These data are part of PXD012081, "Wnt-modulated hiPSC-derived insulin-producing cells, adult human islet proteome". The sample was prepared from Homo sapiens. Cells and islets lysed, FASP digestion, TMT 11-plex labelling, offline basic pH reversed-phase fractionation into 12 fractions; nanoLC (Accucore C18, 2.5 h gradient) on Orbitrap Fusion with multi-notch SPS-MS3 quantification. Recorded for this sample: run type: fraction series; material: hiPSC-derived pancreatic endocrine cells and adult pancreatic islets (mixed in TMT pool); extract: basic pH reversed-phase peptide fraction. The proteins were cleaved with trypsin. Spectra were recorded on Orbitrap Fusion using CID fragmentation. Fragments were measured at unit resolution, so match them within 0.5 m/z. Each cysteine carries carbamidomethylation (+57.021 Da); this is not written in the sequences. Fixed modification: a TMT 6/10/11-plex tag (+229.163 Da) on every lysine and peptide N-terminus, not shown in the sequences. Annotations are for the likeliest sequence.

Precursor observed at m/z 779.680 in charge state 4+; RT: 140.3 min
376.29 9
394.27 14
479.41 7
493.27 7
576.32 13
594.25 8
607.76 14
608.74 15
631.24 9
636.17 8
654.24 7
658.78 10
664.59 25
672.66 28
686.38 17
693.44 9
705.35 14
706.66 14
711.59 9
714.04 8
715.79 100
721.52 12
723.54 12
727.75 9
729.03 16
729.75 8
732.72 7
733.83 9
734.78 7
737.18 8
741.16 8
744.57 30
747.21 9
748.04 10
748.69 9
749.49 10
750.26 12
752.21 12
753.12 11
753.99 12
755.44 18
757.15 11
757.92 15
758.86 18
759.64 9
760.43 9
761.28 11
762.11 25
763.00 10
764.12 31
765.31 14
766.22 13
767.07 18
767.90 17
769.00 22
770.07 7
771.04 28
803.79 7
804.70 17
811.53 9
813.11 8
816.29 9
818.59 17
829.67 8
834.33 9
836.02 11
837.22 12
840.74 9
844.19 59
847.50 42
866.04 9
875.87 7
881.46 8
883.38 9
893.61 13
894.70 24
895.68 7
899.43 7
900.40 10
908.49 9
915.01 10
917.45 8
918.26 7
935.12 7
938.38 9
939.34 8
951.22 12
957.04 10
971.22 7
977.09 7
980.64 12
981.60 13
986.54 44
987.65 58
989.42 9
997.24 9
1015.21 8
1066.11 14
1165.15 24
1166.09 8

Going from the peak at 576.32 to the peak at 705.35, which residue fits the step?
The spacing of 129.03 matches glutamate (E), whose residue mass is 129.04.

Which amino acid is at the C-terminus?
The residue is arginine (R).

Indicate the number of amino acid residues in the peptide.
Peptide length = 24 residues.

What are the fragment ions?
mz,ion
576.32,y6+
705.35,y7+
818.59,y8+
715.79,y13++
1066.11,y19++
1165.15,y21++
394.27,b3++
493.27,b5++
664.59,b8++
893.61,b12++
847.50,b18+++
844.19,b11++ or y15++

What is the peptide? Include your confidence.
AKEPTTQITEEVRDQLLEASAATR
Confidence: confident

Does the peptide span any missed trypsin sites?
Number missed: 2, directly after K2 and R13.

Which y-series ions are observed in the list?
y6, y7, y8, y13, y19 and y21.

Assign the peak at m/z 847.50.
m/z 847.50 represents b18+++, namely the first 18 residues (AKEPTTQITEEVRDQLLE), charge 3+.

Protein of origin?
Inositol 1,4,5-trisphosphate-gated calcium channel ITPR1 (ITPR1, Q14643), residues 1909 to 1932.